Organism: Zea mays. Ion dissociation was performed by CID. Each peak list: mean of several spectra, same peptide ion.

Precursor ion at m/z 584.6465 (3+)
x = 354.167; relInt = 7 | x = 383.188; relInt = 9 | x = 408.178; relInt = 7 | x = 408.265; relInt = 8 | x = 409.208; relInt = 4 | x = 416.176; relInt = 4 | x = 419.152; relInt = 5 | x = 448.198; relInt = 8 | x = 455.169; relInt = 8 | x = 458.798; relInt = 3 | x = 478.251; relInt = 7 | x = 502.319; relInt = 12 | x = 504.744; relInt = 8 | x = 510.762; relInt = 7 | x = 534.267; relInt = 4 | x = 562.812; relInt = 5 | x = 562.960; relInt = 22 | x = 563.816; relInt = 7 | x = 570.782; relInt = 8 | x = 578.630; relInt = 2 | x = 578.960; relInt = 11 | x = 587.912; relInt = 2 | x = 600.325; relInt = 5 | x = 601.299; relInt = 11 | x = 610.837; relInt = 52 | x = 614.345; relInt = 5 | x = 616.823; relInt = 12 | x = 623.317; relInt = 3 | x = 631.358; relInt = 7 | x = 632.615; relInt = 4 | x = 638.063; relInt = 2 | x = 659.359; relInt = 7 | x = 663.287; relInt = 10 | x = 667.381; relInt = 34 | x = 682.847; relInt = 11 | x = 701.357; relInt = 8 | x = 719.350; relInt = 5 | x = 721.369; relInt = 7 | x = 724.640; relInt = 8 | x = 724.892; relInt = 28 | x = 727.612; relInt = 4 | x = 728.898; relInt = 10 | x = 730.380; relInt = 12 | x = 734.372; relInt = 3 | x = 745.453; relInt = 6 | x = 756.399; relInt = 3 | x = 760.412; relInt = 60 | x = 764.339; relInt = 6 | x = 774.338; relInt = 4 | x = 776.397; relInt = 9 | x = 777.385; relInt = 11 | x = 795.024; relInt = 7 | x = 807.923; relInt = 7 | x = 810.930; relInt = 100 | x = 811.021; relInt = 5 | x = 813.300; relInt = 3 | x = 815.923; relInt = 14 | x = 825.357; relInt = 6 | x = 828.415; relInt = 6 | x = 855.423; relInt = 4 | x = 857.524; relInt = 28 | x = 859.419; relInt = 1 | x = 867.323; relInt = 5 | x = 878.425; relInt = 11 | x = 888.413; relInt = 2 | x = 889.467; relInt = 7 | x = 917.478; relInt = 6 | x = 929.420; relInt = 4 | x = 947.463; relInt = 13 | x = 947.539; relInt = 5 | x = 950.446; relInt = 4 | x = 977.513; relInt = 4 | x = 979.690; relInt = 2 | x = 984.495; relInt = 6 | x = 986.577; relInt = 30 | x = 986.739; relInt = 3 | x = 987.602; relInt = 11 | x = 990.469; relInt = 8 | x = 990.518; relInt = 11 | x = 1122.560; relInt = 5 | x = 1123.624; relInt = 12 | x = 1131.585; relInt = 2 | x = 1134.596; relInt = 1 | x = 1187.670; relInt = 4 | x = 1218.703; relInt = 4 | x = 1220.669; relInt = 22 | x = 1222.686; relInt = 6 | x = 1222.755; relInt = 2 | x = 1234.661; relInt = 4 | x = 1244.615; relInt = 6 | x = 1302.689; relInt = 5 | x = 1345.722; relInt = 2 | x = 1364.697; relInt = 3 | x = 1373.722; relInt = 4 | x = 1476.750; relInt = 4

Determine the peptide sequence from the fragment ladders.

At charge 3+, a precursor m/z of 584.6465 gives a neutral mass of 1750.918 Da.

y ladder from the C-terminus, baseline water + proton = 19.018:
y? 502.319: +483.301 = an unassigned stretch
y? 631.358: +129.039 = E
y? 857.524: +226.166 = possibly L/I + L/I
y? 986.577: +129.053 = E
y? 1123.624: +137.047 = H
y? 1220.669: +97.045 = P
MH+ - last y ion: 531.26 = an unassigned stretch

b series, N-terminal residue first, counted from a proton (1.007):
b? 419.152: +418.145 = an unassigned stretch
b? 1476.750: +1057.598 = an unassigned stretch
Spacing between the final b ion and MH+ minus water: 257.16 = tentatively R + T, order unknown

Given the precursor mass, the b ion at 419.152 and the y ion at 1220.669 break bonds that are 113.11 apart: L/I
Given the precursor mass, the b ion at 1476.750 and the y ion at 502.319 break bonds that are 226.14 apart: an unassigned stretch

Combined: [418.145]LPHE[226.166]E[226.14][257.16]. These steps give only the mass of each gap. I and L are not distinguished.

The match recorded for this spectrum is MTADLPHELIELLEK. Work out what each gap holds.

Gap 418.145 -> MTAD (418.152)
Gap 226.166 -> LI (226.168)
Gap 226.14 -> LL (226.168)
Gap 257.16 -> EK (257.138)
Whole peptide: calculated 1750.918 Da, measured 1750.918.

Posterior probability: 99%
Explained peaks: 419.15 (b4), 448.20 (b8(2+)), 502.32 (y4), 504.74 (b9(2+)), 578.63 (parent-H2O(3+)), 578.96 (parent-NH3(3+)), 610.84 (y10(2+)), 631.36 (y5), 667.38 (y11(2+)), 724.89 (y12(2+)), 760.41 (y13(2+)), 810.93 (y14(2+)), 857.52 (y7), 986.58 (y8), 990.47 (b9-H2O), 1123.62 (y9), 1220.67 (y10), 1476.75 (b13)